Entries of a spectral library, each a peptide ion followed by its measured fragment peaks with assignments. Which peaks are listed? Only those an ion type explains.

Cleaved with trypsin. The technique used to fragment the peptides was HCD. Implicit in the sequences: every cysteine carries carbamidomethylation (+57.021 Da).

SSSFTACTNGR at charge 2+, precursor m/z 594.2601
120.081	77	imm(F)
147.076	30	a2
157.061	17	b2-H2O
175.072	18	b2
175.119	23	y1
244.094	49	b3-H2O
318.145	31	int SFT-H2O
336.156	13	int SFT
346.180	12	y3
447.231	29	y4
498.220	13	y9-H2O(2+)
590.236	10	y5-NH3
607.263	59	y5
678.296	78	y6
779.345	100	y7
926.416	27	y8
Confidence in the match: confident

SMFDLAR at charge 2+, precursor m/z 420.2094
60.045	7	a1
86.097	100	imm(L/I)
104.053	12	imm(M)
120.081	47	imm(F)
158.092	5	y1-NH3
175.119	23	y1
191.085	59	a2
219.080	11	b2
246.155	5	y2
263.103	5	int FD
359.240	30	y3
474.267	22	y4
621.336	56	y5
Confidence in the match: confident

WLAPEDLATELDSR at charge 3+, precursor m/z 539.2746
158.093	8	y1-NH3
159.092	27	imm(W)
175.119	14	y1
199.108	12	int PE-CO
203.103	12	int TE-CO
227.102	16	int PE
231.097	10	int TE
245.125	9	y2-NH3
262.151	100	y2
272.176	36	a2
300.171	21	b2
342.130	60	int PED
371.209	14	b3
377.178	22	y3
413.167	22	int APED
455.214	10	int PEDL
490.263	43	y4
526.251	9	int PEDLA
614.294	8	y11-H2O(2+)
619.306	32	y5
712.332	20	b6
720.353	54	y6
773.380	18	y7-H2O
791.389	22	y7
825.414	8	b7
1001.491	8	y9-H2O
Confidence in the match: confident